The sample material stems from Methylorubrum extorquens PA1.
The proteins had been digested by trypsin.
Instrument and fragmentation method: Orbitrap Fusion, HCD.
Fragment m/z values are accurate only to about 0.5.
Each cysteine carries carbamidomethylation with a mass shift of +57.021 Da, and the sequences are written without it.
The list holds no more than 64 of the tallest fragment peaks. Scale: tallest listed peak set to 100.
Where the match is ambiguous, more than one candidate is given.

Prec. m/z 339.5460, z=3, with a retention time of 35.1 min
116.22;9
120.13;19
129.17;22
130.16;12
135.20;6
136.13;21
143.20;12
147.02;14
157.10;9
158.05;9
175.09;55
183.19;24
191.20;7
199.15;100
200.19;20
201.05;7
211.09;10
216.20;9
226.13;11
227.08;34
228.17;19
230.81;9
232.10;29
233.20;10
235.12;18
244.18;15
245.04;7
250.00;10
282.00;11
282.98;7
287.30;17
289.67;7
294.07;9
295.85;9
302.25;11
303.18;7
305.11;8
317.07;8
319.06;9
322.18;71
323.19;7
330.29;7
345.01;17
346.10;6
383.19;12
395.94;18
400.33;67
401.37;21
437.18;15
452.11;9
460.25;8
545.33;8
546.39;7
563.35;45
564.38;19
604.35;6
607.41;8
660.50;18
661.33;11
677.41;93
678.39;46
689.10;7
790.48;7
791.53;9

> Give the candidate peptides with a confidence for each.
LLINYPKR (almost certain)

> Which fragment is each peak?
175.09 y(1)
400.33 y(3)
563.35 y(4)
677.41 y(5)
790.48 y(6)
395.94 y(6)(2+)
157.10 y(1)-H2O
322.18 b(3)-H2O
199.15 a(2)
136.13 immonium Y
401.37 y(3) 13C
564.38 y(4) 13C
678.39 y(5) 13C

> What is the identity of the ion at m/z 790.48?
The signal at m/z 790.48 corresponds to y(6), namely the last 6 residues (INYPKR), charge 1+.